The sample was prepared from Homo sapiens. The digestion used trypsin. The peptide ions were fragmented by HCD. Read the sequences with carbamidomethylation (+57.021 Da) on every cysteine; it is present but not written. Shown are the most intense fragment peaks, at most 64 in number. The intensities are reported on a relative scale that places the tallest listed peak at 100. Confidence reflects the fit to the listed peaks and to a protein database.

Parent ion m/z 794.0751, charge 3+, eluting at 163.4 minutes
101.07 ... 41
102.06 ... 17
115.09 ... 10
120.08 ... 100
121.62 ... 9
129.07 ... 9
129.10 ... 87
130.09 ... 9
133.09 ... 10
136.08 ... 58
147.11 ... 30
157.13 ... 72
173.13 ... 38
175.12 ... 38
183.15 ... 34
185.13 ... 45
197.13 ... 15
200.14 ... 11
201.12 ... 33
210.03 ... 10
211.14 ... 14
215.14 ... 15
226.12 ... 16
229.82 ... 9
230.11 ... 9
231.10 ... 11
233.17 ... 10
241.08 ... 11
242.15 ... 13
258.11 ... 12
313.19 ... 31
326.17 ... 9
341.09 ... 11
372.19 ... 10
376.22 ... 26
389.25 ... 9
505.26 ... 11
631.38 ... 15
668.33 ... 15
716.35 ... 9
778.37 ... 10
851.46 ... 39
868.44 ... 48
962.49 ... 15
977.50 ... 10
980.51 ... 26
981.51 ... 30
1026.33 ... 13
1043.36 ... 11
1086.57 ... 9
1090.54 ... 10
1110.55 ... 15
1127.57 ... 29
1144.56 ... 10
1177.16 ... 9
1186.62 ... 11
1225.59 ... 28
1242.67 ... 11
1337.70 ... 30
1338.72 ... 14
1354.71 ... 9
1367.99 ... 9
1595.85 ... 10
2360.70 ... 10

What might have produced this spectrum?
ALQEELTELKDEISLYESAAK
Assignment confidence: high

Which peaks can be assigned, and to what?
- 101.07: immonium Q
- 102.06: immonium E
- 129.10: y1-H2O+
- 130.09: y1-NH3+
- 136.08: immonium Y
- 147.11: y1+
- 157.13: a2+
- 185.13: b2+
- 200.14: y2-H2O+
- 201.12: y2-NH3+
- 230.11: internal SAA
- 313.19: b3+
- 376.22: y4+
- 505.26: y5+
- 668.33: y6+
- 868.44: y8+
- 981.51: y9+
- 1110.55: y10+
- 1225.59: y11+
- 1595.85: y14+